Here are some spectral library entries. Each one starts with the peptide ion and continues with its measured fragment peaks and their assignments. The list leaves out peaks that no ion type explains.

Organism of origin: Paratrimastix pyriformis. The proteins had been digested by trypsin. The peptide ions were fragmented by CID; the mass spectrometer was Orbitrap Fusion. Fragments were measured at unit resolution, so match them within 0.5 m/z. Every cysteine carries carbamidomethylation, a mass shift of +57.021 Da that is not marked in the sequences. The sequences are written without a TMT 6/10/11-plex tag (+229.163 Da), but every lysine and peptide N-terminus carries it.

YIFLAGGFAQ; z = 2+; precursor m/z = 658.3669
218.20/141 "y2", 479.11/387 "y5"
506.32/101 "b2", 625.37/150 "a3"
646.30/237 "y7-NH3", 649.56/999 "prec-H2O++"
810.48/111 "y8", 837.47/457 "b5"
951.55/289 "b7", 1098.78/550 "b8"
1169.80/822 "b9", 1170.91/85 "b9 isotope"
Probability: 99%